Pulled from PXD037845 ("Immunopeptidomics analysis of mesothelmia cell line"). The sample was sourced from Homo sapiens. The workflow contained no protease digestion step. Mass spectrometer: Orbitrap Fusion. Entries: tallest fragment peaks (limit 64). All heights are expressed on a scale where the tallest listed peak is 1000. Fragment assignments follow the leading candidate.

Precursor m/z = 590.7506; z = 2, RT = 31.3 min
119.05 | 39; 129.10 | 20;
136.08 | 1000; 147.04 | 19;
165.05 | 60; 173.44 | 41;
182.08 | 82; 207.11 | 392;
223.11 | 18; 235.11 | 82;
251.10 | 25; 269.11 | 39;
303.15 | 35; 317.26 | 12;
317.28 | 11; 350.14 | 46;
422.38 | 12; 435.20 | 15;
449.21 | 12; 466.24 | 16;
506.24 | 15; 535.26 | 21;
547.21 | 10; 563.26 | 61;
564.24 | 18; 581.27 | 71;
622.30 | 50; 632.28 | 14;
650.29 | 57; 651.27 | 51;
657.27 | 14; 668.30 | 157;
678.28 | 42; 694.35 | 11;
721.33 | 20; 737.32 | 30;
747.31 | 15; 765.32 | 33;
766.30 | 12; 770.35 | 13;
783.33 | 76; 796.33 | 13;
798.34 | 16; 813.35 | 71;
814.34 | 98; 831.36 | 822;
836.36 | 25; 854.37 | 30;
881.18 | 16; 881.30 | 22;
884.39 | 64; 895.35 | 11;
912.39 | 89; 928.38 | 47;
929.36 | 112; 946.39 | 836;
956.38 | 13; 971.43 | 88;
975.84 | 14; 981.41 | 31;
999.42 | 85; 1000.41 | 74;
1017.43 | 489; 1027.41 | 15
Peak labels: 182.08 y1; 269.11 y2; 668.30 y5; 831.36 y6; 946.39 y7; 1017.43 y8; 235.11 b2; 350.14 b3; 798.34 b6; 912.39 b7; 999.42 b8; 251.10 y2-H2O; 650.29 y5-H2O; 651.27 y5-NH3; 813.35 y6-H2O; 814.34 y6-NH3; 928.38 y7-H2O; 929.36 y7-NH3; 1000.41 y8-NH3; 895.35 b7-NH3; 981.41 b8-H2O; 207.11 a2; 770.35 a6; 884.39 a7; 971.43 a8; 435.20 DYR internal; 449.21 YRE internal; 506.24 ADYR internal; 563.26 YREN internal; 564.24 DYRE internal; 136.08 immonium Y
Putative IDs:
* YADYRENSY, 0.99
PTMs: none
Chemical formula: C52H69N13O19
Theoretical neutral mass: 1179.4833 Da
Bonds covered: 7 of 8
Residues whose order the peaks leave open: R5-E6